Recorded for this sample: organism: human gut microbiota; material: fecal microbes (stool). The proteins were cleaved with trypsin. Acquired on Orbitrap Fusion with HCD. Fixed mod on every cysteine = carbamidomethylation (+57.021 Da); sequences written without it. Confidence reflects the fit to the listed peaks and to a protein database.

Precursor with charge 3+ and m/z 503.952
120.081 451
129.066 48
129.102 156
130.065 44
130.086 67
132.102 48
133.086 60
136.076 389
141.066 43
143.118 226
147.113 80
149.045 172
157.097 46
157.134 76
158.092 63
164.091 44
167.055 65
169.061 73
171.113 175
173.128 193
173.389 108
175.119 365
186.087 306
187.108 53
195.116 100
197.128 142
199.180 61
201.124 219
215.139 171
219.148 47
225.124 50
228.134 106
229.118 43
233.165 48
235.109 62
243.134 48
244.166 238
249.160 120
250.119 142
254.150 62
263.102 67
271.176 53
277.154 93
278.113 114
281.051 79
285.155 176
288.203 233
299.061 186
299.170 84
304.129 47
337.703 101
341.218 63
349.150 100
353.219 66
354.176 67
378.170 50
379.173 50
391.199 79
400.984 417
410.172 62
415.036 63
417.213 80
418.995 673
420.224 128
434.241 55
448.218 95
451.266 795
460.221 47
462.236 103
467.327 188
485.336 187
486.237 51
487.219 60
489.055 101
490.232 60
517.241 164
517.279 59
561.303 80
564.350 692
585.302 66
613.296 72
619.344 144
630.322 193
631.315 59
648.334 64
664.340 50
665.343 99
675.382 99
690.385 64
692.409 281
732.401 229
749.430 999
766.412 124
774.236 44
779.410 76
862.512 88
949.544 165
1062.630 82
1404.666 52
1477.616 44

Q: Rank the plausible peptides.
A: VANYLSIGQIYLR
Match probability: 0.99
Other possibilities: none in contention

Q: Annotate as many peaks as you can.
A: 749.430 y6; 451.266 y3; 564.350 y4; 136.076 Imm-Y; 175.119 y1; 186.087 internal AN; 692.409 y5; 288.203 y2; 732.401 y6-NH3; 143.118 a2; 201.124 internal LS; 630.322 b6-H2O; 173.128 internal LS-CO; 285.155 b3; 171.113 b2; 949.544 y8; 250.119 internal NY-CO; 420.224 a4; 249.160 internal YL-CO; 278.113 internal NY; 462.236 internal ANYL; 349.150 internal ANY; 675.382 y5-NH3; 448.218 b4; 277.154 internal YL; 862.512 y7; 299.170 internal IGQ; 1062.630 y9; 561.303 b5; 391.199 internal NYL; 648.334 b6; 158.092 y1-NH3; 434.241 y3-NH3; 271.176 y2-NH3

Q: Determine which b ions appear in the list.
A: b2, b3, b4, b5 and b6.

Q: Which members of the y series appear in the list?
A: y1, y2, y3, y4, y5, y6, y7, y8 and y9.

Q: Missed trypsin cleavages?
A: No missed sites.